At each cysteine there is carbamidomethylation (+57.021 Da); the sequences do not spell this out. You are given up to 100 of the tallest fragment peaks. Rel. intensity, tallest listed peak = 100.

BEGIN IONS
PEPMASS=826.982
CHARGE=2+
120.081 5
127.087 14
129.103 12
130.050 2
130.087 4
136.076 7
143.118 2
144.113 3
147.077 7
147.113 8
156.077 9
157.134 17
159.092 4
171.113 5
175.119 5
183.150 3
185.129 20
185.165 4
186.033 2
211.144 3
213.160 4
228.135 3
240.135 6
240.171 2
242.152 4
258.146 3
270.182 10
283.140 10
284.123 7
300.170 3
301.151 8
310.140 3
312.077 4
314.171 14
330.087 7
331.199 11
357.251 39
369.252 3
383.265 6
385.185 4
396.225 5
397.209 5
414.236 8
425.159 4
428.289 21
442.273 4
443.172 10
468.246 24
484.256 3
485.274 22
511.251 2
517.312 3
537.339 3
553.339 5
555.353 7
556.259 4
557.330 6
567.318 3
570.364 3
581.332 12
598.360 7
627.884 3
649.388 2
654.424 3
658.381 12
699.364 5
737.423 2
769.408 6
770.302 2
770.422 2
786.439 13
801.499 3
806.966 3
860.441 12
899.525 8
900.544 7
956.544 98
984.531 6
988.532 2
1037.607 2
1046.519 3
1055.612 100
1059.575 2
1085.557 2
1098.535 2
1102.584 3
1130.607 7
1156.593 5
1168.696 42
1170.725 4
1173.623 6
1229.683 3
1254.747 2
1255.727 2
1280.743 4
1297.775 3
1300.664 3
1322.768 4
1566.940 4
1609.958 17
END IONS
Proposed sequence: ALEK(carb)IVGLQTEAPLK
Reliability: highly likely
Modified residues: carbamylation on K4 | Precursor neutral mass: 1651.949 Da
Assigned peaks:
y1-H2O	129.103
y1-NH3	130.087
int(GL-CO)	143.118
y1	147.113
a2	157.134
int(GL)	171.113
int(PL-CO)	183.150
b2	185.129
int(IV-CO)	185.165
int(PL)	211.144
int(IV)	213.160
int(LQ)	242.152
int(IVG)	270.182
int(EK(carb)-H2O)	283.140
int(EK(carb))	301.151
b3	314.171
y3	357.251
int(IVGL)	383.265
int(LEK(carb)-H2O)	396.225
int(LEK(carb))	414.236
y4	428.289
b4-NH3	468.246
b4	485.274
y5	557.330
a5	570.364
b5-NH3	581.332
b5	598.360
y6	658.381
b7-NH3	737.423
y7-NH3	769.408
y7	786.439
y8	899.525
y9	956.544
y10-H2O	1037.607
y10	1055.612
y11	1168.696
y12-NH3	1322.768

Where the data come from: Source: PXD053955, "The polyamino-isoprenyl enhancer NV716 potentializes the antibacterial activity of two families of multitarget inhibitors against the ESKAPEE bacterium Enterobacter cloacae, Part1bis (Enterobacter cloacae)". Organism(s): Enterobacter cloacae. Sample details: strain: ATCC 23355; material: cell lysate; extract: streptavidin enrichment of click-labelled proteins. The proteins were cleaved with trypsin. Note that the instrument was Q Exactive Plus. Peaks come from MaxQuant's processed lists, in which most multiply charged fragments are given as 1+.